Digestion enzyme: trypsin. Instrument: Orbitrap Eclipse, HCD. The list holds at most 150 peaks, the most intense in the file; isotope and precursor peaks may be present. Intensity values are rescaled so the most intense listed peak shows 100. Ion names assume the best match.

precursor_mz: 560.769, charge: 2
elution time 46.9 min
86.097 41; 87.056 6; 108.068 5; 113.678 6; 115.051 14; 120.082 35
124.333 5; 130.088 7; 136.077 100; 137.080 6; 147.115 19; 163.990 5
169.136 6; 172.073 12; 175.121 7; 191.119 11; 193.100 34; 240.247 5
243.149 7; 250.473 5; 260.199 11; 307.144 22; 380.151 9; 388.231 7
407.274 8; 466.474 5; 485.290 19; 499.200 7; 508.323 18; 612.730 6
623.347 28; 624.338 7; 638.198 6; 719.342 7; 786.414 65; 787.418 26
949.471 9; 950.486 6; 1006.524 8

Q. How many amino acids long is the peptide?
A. Peptide length = 10 residues.

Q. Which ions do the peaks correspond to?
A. 147.115 y1 +K, 260.199 y2 +L, 407.274 y3 +F, 508.323 y4 +T, 623.347 y5 +D, 786.414 y6 +Y, 949.471 y7 +Y, 115.051 b2 +GG, 172.073 b3 +G, 130.088 y1-NH3, 87.056 a2, 380.151 int(YDT), 86.097 L/I immonium, 120.082 F immonium, 136.077 Y immonium, 137.080 Y immonium M+1, 787.418 y6 M+1

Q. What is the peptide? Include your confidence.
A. GGGYYDTFLK
Match confidence: very strong